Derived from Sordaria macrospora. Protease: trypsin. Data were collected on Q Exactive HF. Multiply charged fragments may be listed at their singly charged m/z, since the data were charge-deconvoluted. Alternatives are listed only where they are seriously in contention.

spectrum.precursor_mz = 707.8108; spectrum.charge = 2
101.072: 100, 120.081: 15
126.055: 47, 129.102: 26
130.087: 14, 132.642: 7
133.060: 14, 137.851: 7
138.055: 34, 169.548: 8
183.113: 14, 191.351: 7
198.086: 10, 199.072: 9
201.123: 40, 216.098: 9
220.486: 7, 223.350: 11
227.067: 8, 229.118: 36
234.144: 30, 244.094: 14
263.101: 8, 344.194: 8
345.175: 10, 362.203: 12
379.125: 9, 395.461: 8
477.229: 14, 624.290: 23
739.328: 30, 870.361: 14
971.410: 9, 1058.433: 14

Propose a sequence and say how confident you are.
LDQSTMDFDQSK (confidence 0.99)

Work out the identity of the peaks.
234.14	y2 +SK
362.20	y3 +Q
477.23	y4 +D
624.29	y5 +F
739.33	y6 +D
870.36	y7 +M
971.41	y8 +T
1058.43	y9 +S
229.12	b2 +LD
129.10	y1-H2O
130.09	y1-NH3
344.19	y3-H2O
345.18	y3-NH3
201.12	a2
198.09	internal QS-H2O
216.10	internal QS
244.09	internal DQ
263.10	internal DF
101.07	immonium Q
120.08	immonium F